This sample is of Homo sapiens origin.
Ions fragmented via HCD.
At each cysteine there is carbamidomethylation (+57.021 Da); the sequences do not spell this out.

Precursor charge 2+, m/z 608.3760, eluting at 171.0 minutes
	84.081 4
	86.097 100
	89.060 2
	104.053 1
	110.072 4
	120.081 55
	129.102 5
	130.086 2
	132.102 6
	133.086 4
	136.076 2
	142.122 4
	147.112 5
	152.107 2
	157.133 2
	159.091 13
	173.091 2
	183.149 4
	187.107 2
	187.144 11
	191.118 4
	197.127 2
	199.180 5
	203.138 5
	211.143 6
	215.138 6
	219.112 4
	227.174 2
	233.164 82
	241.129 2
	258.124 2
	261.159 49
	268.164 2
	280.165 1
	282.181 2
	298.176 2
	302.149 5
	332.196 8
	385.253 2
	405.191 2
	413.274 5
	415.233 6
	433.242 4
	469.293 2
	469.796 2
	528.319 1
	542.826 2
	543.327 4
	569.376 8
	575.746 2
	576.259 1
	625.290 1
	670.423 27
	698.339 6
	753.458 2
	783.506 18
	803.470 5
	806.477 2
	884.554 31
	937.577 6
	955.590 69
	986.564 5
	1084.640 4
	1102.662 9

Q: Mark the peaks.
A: {"y1": 132.10, "y2": 203.14, "y4": 413.27, "y5": 569.38, "y6": 670.42, "y7": 783.51, "y8": 884.55, "y9": 955.59, "y10": 1102.66, "b2": 261.16, "b3": 332.20, "b4": 433.24, "b7": 803.47, "b10": 1084.64, "b10^2+": 542.83, "y9-H2O": 937.58, "y9-H2O^2+": 469.29, "b4-H2O": 415.23, "b5-H2O": 528.32, "a2": 233.16, "int AT": 173.09, "int PL-CO": 183.15, "int TL-CO": 187.14, "int FA-CO": 191.12, "int TL-H2O": 197.13, "int PL": 211.14, "int TL": 215.14, "int FA": 219.11, "int PLA": 282.18, "imm. L/I": 86.10, "imm. F": 120.08}

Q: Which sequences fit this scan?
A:
1. IFATLTRPLAL (firm)

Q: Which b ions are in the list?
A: b2, b3, b4, b7 and b10.